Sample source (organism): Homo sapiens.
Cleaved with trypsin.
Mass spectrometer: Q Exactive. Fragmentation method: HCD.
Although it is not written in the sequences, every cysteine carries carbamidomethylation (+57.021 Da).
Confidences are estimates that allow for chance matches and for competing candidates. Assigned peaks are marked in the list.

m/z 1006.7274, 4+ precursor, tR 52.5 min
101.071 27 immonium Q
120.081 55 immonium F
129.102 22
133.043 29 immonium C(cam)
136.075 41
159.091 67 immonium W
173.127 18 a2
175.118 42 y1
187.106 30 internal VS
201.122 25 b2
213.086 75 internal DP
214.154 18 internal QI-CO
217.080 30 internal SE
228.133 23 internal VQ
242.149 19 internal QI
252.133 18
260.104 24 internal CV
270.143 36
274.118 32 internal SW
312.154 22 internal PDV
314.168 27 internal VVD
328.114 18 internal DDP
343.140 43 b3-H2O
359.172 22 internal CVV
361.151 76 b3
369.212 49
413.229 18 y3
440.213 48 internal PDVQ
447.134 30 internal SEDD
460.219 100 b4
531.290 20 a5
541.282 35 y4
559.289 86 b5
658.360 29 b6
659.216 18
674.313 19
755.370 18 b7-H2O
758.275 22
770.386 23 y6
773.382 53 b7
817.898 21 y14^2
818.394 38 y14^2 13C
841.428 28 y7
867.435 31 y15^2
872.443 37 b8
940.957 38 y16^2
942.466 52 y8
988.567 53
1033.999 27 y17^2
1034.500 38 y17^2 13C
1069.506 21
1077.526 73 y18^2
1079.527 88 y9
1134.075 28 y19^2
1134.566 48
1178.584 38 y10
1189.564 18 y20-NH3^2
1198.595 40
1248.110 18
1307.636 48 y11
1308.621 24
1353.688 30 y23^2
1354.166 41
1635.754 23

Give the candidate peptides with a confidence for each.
{"VTCVVVDVSEDDPDVQISWFVNNVEVHTAQTQTHR": "99%"}

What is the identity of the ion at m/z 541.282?
The signal at m/z 541.282 corresponds to y4, namely the last 4 residues (QTHR), charge 1+.